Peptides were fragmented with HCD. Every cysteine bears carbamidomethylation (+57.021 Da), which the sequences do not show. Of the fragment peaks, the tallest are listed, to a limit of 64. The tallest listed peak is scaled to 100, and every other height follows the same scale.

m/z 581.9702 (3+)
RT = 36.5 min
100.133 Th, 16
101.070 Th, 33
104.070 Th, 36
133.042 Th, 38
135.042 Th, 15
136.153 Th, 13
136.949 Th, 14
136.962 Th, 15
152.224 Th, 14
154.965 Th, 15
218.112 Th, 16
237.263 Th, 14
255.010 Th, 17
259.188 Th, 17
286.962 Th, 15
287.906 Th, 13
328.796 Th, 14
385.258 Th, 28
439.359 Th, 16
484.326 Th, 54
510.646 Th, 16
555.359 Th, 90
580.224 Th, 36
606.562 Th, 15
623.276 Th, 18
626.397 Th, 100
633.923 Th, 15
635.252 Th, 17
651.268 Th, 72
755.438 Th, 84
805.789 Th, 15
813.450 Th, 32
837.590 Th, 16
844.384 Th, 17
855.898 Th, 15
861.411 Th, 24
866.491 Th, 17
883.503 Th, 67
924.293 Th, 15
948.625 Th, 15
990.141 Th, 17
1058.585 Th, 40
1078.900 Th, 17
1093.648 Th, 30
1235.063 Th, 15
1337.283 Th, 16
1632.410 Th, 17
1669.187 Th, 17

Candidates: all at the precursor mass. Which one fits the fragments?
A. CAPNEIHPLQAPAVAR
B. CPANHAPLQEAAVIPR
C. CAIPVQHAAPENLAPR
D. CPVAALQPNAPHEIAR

Option B, CPANHAPLQEAAVIPR. The number of matched b and y ions is 0 for A, 10 for B, 0 for C and 0 for D.

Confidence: 99%
Peak identities: 385.26 is y3; 484.33 is y4; 555.36 is y5; 626.40 is y6; 755.44 is y7; 883.50 is y8; 1093.65 is y10; 580.22 is b5; 651.27 is b6; 861.41 is b8; 844.38 is b8-NH3; 133.04 is a1; 623.28 is a6; 101.07 is imm(Q)